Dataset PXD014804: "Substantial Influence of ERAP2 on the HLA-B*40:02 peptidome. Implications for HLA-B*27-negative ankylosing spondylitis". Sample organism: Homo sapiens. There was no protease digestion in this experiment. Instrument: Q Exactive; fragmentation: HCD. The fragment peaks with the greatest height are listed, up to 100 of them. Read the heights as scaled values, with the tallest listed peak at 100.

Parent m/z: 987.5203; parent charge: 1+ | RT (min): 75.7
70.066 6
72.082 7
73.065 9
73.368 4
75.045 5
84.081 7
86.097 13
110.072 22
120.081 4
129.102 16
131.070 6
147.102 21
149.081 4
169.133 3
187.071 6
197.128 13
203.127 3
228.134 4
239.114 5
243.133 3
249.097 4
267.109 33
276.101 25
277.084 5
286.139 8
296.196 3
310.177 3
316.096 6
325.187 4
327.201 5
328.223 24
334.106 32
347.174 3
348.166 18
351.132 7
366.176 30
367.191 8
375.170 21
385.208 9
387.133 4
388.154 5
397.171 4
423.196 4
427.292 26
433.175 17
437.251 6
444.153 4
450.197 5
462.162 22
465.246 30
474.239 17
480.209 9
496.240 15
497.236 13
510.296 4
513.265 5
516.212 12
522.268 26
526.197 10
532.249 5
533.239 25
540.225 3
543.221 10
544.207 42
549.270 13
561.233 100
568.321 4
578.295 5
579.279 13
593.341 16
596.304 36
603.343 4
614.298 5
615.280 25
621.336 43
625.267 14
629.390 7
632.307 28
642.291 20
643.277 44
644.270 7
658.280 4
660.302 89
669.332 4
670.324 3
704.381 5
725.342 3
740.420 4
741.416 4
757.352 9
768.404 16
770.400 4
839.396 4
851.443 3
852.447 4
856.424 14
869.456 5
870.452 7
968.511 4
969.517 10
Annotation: 561.233: b5 | 660.302: b6 | 643.277: b6-NH3 | 544.207: b5-NH3 | 596.304: b6-CH4SO | 334.106: b3 | 632.307: a6 | 427.292: y4 | 533.239: a5 | 328.223: y3 | 462.162: b4 | 375.170: int M[Oxidation]QV | 642.291: b6-H2O | 474.239: int M[Oxidation]QVV | 856.424: b8 | 497.236: b5-CH4SO | 86.097: immonium L/I | 543.221: b5-H2O | 757.352: b7 | 72.082: immonium V | 187.071: b2 | 70.066: immonium P | 327.201: int QVV | 839.396: b8-NH3 | 444.153: b4-H2O | 296.196: int VVP
Putative IDs: {"GEM[Oxidation]QVVPVL": "very high, 99%"}
Modified residues: oxidation on M3
Backbone bonds with an ion: 7 of 8
Protein: Exosome RNA helicase MTR4 (MTREX, P42285)
Observed mass: 986.513 Da
Order taken from the database: G1-E2